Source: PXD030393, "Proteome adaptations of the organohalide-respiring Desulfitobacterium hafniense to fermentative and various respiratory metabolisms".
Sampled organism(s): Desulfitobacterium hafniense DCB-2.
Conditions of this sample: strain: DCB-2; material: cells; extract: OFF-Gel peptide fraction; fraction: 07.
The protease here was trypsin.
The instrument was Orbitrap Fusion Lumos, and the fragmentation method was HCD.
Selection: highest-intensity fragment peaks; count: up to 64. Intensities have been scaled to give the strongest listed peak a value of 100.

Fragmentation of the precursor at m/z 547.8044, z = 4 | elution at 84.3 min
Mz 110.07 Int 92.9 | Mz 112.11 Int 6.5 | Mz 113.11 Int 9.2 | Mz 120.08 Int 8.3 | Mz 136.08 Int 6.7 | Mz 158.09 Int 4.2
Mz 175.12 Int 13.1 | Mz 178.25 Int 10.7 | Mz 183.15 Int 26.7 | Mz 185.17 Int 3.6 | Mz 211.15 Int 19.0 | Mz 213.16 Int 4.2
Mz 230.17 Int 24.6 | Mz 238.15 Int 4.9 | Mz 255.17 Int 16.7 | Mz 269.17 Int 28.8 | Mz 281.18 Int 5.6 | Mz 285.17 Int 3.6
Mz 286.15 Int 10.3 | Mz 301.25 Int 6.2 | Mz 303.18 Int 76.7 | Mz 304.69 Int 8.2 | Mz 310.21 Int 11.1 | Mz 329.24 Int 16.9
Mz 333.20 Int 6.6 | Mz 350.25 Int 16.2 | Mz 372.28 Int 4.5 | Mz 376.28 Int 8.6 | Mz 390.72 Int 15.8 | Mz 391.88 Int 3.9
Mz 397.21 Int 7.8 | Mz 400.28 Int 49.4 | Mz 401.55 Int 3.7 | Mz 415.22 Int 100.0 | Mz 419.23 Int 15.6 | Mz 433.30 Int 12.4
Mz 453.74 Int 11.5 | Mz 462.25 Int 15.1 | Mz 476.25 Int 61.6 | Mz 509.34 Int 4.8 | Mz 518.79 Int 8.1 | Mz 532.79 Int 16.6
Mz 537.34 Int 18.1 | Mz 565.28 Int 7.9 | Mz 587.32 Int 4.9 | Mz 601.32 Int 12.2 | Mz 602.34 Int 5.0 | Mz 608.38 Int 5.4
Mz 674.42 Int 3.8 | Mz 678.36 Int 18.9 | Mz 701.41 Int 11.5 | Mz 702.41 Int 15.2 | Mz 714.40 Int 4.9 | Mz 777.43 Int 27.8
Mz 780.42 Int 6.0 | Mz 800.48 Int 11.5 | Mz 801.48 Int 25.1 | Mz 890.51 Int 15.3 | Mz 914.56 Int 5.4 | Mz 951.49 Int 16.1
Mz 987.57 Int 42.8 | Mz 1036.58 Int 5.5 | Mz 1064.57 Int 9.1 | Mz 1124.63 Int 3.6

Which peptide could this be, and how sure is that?
  [TMT6plex]-VAHAGDGNLHPLVLFDQR	99%

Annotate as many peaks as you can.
[(110.07, "H immonium"), (120.08, "F immonium"), (158.09, "y(1)-NH3"), (175.12, "y(1)"), (183.15, "int PL-CO"), (185.17, "int LV-CO"), (211.15, "int PL"), (213.16, "int LV"), (230.17, "intact tag"), (269.17, "b(3)++"), (285.17, "y(2)-H2O"), (286.15, "y(2)-NH3"), (301.25, "a(1)"), (303.18, "y(2)"), (304.69, "b(4)++"), (310.21, "int PLV"), (329.24, "b(1)"), (333.20, "b(5)++"), (372.28, "a(2)"), (390.72, "b(6)++"), (400.28, "b(2)"), (419.23, "b(7)++"), (462.25, "int NLHP"), (476.25, "b(8)++"), (509.34, "a(3)"), (532.79, "b(9)++"), (537.34, "b(3)"), (565.28, "y(4)"), (601.32, "b(10)++"), (608.38, "b(4)"), (678.36, "y(5)"), (777.43, "y(6)"), (780.42, "b(6)"), (890.51, "y(7)"), (951.49, "b(8)"), (987.57, "y(8)"), (1036.58, "a(9)"), (1064.57, "b(9)"), (1124.63, "y(9)")]